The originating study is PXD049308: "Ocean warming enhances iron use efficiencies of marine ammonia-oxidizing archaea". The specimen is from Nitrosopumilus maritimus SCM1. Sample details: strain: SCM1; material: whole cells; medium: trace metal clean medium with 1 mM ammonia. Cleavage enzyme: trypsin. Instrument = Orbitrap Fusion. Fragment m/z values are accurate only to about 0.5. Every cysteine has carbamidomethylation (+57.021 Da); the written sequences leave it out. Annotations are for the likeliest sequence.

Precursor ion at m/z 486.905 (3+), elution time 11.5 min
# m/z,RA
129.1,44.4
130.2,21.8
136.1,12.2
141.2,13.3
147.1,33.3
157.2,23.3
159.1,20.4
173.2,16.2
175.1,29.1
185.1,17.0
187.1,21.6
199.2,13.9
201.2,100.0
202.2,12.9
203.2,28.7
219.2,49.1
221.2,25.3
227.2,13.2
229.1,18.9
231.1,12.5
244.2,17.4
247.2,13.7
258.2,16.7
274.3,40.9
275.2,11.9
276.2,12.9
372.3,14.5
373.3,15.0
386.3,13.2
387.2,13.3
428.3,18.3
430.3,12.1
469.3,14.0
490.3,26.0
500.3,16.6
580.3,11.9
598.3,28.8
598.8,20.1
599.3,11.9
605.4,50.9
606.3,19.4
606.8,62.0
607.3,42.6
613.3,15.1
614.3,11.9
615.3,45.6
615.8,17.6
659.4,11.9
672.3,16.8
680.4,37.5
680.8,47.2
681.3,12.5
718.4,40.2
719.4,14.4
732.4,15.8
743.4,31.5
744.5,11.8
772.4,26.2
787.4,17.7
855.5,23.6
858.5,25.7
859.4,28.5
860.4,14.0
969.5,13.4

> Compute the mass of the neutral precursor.
Result 1457.693 Da; calc: (m/z − 1.00728) × 3.

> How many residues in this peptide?
Peptide length = 12 residues.

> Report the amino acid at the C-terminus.
Arginine, R.

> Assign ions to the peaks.
175.1 (y1 +R), 274.3 (y2 +V), 605.4 (y5 +DSE), 718.4 (y6 +I), 855.5 (y7 +H), 606.8 (y10++ +NEN), 680.4 (y11++ +F), 247.2 (b2 +VF), 157.2 (y1-H2O), 229.1 (b2-H2O), 219.2 (a2), 490.3 (y4 or b4), 969.5 (y8 or b8), 606.3 (y5 isotope), 719.4 (y6 isotope)

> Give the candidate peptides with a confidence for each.
VFNENHIDSEVR
Probability: 99%